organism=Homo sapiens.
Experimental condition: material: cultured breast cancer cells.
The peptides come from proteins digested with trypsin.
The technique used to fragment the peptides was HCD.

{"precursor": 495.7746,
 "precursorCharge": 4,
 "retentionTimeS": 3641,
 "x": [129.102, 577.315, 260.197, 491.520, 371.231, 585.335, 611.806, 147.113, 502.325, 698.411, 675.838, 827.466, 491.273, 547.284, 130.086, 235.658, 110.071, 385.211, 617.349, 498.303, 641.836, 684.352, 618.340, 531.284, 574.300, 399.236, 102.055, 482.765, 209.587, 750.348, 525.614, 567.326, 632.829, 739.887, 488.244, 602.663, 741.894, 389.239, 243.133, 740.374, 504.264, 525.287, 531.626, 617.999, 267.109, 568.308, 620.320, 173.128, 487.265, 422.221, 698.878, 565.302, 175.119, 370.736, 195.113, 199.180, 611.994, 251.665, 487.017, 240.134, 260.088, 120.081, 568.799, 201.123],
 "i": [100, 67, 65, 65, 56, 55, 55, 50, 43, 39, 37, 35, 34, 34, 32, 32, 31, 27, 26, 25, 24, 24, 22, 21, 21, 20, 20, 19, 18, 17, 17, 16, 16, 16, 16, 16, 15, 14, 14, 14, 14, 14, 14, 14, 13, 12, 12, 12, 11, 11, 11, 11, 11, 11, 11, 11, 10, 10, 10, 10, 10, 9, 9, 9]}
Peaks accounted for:
ion	m/z
y_1	147.113
y_2	260.197
y_3	389.239
y_4	502.325
y_4++	251.665
y_9++	577.315
y_9+++	385.211
y_10++	641.836
y_12++	741.894
b_3	399.236
b_4	498.303
b_5	585.335
b_6	698.411
b_7	827.466
b_8++	482.765
b_9++	547.284
b_10++	611.806
b_11++	675.838
b_12++	739.887
b_13+++	531.284
b_14+++	574.300
b_15+++	611.994
y_1-H2O	129.102
y_1-NH3	130.086
y_3-H2O	371.231
y_6-H2O++	370.736
y_9-NH3++	568.799
y_10-H2O++	632.829
b_5-H2O	567.326
b_5-NH3	568.308
parent-H2O++++	491.273
parent-NH3++++	491.520
int SL-CO	173.128
int SL	201.123
int LE	243.133
int EH	267.109
immonium E	102.055
immonium H	110.071
Candidates: {"LREVSLEHEEQKLELK": "very high, 99%"}
Mods: none
Monoisotopic mass: 1979.0688 Da
Measured neutral mass: 1979.069 Da